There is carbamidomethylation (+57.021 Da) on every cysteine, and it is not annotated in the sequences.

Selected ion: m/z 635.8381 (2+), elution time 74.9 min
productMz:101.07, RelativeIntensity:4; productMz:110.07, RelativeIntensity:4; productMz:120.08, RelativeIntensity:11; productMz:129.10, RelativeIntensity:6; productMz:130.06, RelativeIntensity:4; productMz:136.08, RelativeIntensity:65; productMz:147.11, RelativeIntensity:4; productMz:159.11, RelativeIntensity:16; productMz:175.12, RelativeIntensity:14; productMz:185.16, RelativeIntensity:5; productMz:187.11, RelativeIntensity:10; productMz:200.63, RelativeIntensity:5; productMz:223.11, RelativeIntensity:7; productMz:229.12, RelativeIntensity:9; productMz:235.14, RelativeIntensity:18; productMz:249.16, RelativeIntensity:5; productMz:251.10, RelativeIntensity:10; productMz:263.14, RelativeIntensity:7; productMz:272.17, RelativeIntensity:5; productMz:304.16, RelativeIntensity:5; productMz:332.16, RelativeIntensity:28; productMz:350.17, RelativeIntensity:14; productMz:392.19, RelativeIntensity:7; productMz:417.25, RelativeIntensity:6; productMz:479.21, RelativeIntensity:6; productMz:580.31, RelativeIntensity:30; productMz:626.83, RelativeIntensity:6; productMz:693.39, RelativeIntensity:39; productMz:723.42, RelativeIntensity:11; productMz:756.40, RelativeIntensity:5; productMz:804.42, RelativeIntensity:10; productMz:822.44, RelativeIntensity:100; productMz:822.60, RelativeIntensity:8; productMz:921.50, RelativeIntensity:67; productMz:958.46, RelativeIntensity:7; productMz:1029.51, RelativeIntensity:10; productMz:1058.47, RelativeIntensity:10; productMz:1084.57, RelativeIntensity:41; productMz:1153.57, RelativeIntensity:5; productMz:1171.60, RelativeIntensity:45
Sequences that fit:
  VSYVEIYLER | 99%
Formula: C59H91N13O18
Monoisotopic mass: 1269.6605 Da
Explained intensity: 82%
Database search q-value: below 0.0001
Taxon: Toxoplasma gondii
Measured neutral mass: 1269.662 Da
Order not fixed by the main ion series: none
Fragment assignments:
m/z 136.08: immonium Y
m/z 159.11: a2
m/z 175.12: y1
m/z 187.11: b2
m/z 223.11: internal-SY-28
m/z 229.12: internal-VE
m/z 235.14: internal-YV-28
m/z 251.10: internal-SY
m/z 263.14: internal-YV
m/z 304.16: y2
m/z 332.16: b3-18
m/z 350.17: b3
m/z 417.25: y3
m/z 479.21: internal-SYVE
m/z 580.31: y4
m/z 693.39: y5
m/z 804.42: y6-18
m/z 822.44: y6
m/z 921.50: y7
m/z 1084.57: y8
m/z 1171.60: y9

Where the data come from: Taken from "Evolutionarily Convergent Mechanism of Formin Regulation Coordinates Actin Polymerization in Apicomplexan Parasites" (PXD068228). Sample: Toxoplasma gondii ME49. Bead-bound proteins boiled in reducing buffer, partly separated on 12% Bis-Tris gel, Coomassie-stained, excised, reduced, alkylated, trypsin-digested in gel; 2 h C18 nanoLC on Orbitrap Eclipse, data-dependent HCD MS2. Sample conditions: strain: ME49; extract: in-gel tryptic digest. Protein digestion was performed with trypsin. The instrument in this experiment was Orbitrap Eclipse.